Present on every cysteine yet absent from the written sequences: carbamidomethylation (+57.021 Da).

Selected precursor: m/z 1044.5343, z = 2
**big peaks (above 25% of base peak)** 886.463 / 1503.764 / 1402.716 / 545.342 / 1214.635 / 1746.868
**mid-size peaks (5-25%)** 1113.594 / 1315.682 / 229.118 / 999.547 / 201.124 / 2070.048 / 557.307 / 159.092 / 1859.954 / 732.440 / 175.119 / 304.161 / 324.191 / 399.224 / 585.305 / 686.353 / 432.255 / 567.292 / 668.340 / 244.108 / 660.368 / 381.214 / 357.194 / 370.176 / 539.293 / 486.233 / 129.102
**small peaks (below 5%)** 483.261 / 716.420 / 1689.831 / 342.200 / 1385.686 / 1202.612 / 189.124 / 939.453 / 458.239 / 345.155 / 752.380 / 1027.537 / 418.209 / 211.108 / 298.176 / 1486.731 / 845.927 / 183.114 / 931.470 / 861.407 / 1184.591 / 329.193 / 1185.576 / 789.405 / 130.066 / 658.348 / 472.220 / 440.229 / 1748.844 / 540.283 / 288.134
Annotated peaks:
m/z 175.119: y1
m/z 304.161: y2
m/z 432.255: y3
m/z 545.342: y4
m/z 660.368: y5
m/z 789.405: y6
m/z 886.463: y7
m/z 999.547: y8
m/z 1113.594: y9
m/z 557.307: y9(2+)
m/z 1214.635: y10
m/z 1315.682: y11
m/z 658.348: y11(2+)
m/z 1402.716: y12
m/z 1503.764: y13
m/z 752.380: y13(2+)
m/z 1689.831: y14
m/z 1746.868: y15
m/z 1859.954: y16
m/z 229.118: b2
m/z 342.200: b3
m/z 399.224: b4
m/z 585.305: b5
m/z 686.353: b6
m/z 1202.612: b11
m/z 1385.686: y12-NH3
m/z 1486.731: y13-NH3
m/z 211.108: b2-H2O
m/z 324.191: b3-H2O
m/z 381.214: b4-H2O
m/z 567.292: b5-H2O
m/z 668.340: b6-H2O
m/z 1184.591: b11-H2O
m/z 1185.576: b11-NH3
m/z 201.124: a2
m/z 244.108: internal-GW
m/z 288.134: internal-WT
m/z 345.155: internal-GWT
m/z 357.194: internal-LGW
m/z 458.239: internal-LGWT
m/z 159.092: immonium W
Peptide: EVLGWTSTTNLPEDLKER, probability 99%
Formula: C91H146N24O32
Theoretical neutral mass: 2087.0535 Da
Bonds covered: 16 of 17
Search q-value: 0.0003

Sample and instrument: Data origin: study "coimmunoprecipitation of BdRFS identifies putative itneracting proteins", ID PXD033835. Sample species: Brachypodium distachyon. Conditions of this sample: material: leaf; health: healthy; extract: co-immunoprecipitation eluate, in-gel trypsin digest. Enzymatic digestion was performed using trypsin. Source instrument: Q Exactive HF. Fragment m/z values are singly charged equivalents where a charge could be assigned, and as recorded otherwise.